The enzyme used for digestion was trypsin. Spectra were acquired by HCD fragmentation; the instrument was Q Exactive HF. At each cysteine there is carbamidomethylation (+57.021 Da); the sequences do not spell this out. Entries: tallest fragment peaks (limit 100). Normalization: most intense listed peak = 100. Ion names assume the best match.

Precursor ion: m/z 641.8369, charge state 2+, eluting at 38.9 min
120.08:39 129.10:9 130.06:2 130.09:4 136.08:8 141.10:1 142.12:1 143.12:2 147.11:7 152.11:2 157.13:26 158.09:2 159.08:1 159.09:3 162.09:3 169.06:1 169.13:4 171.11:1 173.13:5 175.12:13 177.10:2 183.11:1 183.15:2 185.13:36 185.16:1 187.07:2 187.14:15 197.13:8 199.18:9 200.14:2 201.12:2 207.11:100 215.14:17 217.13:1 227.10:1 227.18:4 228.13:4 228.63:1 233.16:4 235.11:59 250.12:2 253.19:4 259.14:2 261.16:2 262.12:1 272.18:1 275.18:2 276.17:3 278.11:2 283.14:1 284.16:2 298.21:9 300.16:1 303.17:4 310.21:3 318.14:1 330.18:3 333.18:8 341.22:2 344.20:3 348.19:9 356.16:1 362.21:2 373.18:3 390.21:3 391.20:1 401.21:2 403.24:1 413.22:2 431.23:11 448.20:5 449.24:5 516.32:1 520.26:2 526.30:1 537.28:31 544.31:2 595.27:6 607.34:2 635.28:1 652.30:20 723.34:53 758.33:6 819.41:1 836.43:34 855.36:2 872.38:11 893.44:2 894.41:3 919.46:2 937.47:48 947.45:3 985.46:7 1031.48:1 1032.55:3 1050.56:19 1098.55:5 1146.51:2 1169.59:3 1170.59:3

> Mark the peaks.
y1	147.11
y3	333.18
y4	448.20
y5	595.27
y6	758.33
y7	872.38
y8	985.46
y9	1098.55
y10	1169.59
b2	185.13
b3	298.21
y1-H2O	129.10
y1-NH3	130.09
y7-NH3	855.36
a2	157.13
internal-LLN	341.22
internal-LNY	391.20
imm. F	120.08
imm. Y	136.08
y10 isotope	1170.59

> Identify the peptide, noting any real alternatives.
IALLNYFDGEK
Conf.: 99%

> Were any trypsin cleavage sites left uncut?
Count: 0.